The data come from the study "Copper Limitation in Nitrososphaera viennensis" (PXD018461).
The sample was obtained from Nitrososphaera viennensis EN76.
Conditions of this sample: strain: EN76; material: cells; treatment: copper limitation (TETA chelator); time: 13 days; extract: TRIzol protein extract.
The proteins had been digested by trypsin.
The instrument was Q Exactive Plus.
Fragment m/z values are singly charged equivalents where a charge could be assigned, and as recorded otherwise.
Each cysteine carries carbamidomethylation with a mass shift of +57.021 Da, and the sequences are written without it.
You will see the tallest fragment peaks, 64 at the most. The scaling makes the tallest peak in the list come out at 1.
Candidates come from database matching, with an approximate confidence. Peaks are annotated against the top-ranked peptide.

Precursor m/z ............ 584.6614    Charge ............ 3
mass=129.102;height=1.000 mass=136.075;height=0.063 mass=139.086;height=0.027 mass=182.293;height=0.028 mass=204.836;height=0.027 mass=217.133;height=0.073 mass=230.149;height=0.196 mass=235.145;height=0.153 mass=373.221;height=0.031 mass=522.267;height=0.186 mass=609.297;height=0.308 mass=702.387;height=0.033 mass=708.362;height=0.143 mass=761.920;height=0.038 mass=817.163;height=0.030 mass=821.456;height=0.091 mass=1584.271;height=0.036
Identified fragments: 522.267 is y4 | 609.297 is y5 +S | 708.362 is y6 +V | 821.456 is y7 +L | 761.920 is y13++ | 230.149 is b2 +TK | 373.221 is internal-KPF | 136.075 is imm. Y
Possible sequences:
1) TKPFKTEVLVSPSYR	0.90
Monoisotopic mass: 1750.9618 Da; Share of listed intensity explained: 43%; Backbone bonds with an ion: 5 of 14; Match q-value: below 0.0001; Protein match: Putative CRISPR-associated protein Cas5d (cas5-1, A0A060HR59); Location: 94-108; Species: Nitrososphaera viennensis